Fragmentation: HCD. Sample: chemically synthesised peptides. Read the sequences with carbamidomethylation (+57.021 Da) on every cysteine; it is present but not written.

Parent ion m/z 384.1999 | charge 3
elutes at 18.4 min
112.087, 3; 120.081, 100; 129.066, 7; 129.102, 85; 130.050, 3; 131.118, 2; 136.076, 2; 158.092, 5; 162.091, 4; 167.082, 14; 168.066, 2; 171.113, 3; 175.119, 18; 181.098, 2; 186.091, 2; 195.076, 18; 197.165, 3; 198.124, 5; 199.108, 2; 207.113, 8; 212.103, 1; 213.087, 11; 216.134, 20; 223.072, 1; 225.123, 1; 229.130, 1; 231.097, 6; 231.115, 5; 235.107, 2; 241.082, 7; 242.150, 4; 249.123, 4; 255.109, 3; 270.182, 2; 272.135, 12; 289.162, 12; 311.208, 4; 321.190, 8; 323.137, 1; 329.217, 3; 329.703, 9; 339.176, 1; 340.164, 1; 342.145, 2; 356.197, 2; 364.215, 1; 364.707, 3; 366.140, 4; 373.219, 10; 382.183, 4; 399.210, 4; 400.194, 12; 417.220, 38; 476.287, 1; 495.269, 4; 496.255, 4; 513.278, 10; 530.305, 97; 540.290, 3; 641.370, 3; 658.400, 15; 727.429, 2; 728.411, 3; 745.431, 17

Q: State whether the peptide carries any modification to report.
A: Modifications to report: none.

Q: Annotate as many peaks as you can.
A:
y1 175.119
y2 289.162
y3 417.220
y4 530.305
y5 658.400
y5 2+ 329.703
y6 745.431
y6 2+ 373.219
y1-NH3 158.092
y2-NH3 272.135
y3-H2O 399.210
y3-NH3 400.194
y4-NH3 513.278
y5-NH3 641.370
y5-NH3 2+ 321.190
y6-NH3 728.411
y6-H2O 2+ 364.215
y6-NH3 2+ 364.707
b2-H2O 241.082
a2 231.097
internal-SK-H2O 198.124
internal-FS-CO 207.113
internal-SK 216.134
internal-FS 235.107
internal-LQ 242.150
internal-SKL-H2O 311.208
internal-SKL 329.217
internal-FSKL 476.287
imm. R-NH3 112.087
imm. F 120.081

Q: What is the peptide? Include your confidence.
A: EEFSKLQNR
Chance of being right: 99%

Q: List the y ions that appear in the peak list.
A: y1, y2, y3, y4, y5 and y6.

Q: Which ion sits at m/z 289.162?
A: The m/z 289.162 peak is y2, meaning the last 2 residues (NR), charge 1+.